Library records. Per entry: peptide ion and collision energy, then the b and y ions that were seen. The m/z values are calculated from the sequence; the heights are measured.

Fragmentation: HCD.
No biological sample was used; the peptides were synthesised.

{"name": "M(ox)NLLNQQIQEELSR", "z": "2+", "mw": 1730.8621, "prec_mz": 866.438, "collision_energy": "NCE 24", "x": [175.119,262.086,262.151,375.170,375.235,488.254,504.278,565.794,602.297,622.815,633.320,679.357,730.355,735.899,761.379,792.921,858.414,874.463,971.498,1002.521,1099.556,1130.580,1228.599,1244.623,1357.707,1470.791,1557.758,1584.834], "rel": [9,57,26,100,20,32,19,1,13,3,22,3,11,8,43,1,35,28,8,25,3,22,5,55,32,8,1,1], "ann": ["y1","b2","y2","b3","y3","b4","y4","y9^2","b5","y10^2","y5","y11^2","b6","y12^2","y6","y13^2","b7","y7","b8","y8","b9","y9","b10","y10","y11","y12","b13","y13"]}

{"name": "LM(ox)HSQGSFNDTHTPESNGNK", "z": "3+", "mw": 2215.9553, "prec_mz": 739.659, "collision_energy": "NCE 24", "x": [261.127,398.186,492.231,542.755,686.291,736.815,745.348,802.850,846.395,866.880,910.396,978.911,978.925,1133.468], "rel": [23,28,24,49,16,61,87,21,53,38,56,100,100,18], "ann": ["b2","b3","y9^2","y10^2","b12^2","b13^2","y7","y15^2","y8","y16^2","y17^2","b18^2","y18^2","b10"]}

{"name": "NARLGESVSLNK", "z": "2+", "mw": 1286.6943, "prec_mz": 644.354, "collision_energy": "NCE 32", "x": [147.113,186.087,261.156,342.188,374.240,457.738,461.272,514.280,641.337,728.369,827.437,833.436,914.469,1027.553,1141.596], "rel": [64,5,100,10,22,12,37,9,23,17,62,9,75,83,52], "ann": ["y1","b2","y2","b3","y3","b9^2","y4","b10^2","b6","b7","b8","y8","b9","b10","b11"]}

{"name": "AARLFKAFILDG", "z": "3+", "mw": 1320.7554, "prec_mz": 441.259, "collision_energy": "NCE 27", "x": [143.081,191.066,299.183,304.150,344.219,379.737,412.267,453.271,509.813,559.335,566.355,623.869,687.430,758.467,905.536,1018.620], "rel": [3,100,7,5,3,7,9,43,95,54,17,45,29,19,13,12], "ann": ["b2","y2","b3","y3","b6^2","b7^2","b4","b8^2","b9^2","b5","b10^2","b11^2","b6","b7","b8","b9"]}